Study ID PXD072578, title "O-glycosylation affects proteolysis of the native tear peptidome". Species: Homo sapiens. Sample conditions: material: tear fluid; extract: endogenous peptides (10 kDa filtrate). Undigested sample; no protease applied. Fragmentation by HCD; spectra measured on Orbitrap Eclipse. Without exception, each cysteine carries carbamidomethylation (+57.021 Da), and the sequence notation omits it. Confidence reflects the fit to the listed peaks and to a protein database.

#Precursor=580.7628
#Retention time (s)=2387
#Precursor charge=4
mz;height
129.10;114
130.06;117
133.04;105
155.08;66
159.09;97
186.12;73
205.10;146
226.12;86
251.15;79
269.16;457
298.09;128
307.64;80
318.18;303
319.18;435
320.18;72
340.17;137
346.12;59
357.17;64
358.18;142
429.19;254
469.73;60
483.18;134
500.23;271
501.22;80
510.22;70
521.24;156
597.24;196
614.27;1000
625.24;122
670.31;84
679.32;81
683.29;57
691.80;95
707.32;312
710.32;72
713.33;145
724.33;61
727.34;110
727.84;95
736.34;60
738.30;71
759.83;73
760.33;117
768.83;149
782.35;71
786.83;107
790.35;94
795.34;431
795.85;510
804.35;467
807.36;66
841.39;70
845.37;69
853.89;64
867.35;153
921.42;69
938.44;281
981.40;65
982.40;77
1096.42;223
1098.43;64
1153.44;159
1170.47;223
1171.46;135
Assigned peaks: {"y2": 269.16, "y3": 429.19, "y4": 500.23, "y5": 614.27, "y5(2+)": 307.64, "y6": 713.33, "y6(2+)": 357.17, "y8": 841.39, "y9": 938.44, "y9(2+)": 469.73, "y13(2+)": 670.31, "y14(2+)": 727.34, "y15(2+)": 807.36, "b3": 358.18, "b4": 521.24, "b5": 707.32, "b6": 867.35, "b7": 981.40, "b8": 1096.42, "b9": 1153.44, "b11(2+)": 691.80, "b13(2+)": 768.83, "b14(2+)": 804.35, "b15(2+)": 853.89, "y2-H2O": 251.15, "y5-NH3": 597.24, "y9-NH3": 921.42, "b3-H2O": 340.17, "b13-H2O(2+)": 759.83, "b13-NH3(2+)": 760.33, "b14-H2O(2+)": 795.34, "b14-NH3(2+)": 795.85, "b15-NH3(2+)": 845.37, "a5": 679.32, "int. PG": 155.08, "int. GK": 186.12, "int. PGA": 226.12, "int. CH": 298.09, "int. NACH": 483.18, "immonium C(cam)": 133.04, "immonium W": 159.09, "b7 isotope": 982.40}
Best candidate: NSRYWCNDGKTPGAVNACHL, 99%
Modifications: only the fixed ones | Molecular formula: C97H146N32O31S2 | Precursor error: -2.2 ppm | Explained intensity: 74% | Bonds covered: 15 of 19 | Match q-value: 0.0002 | Taxon: Homo sapiens | Neutral mass: 2319.022 Da | Order taken from the database: N1-R3, K10-T11, H19-L20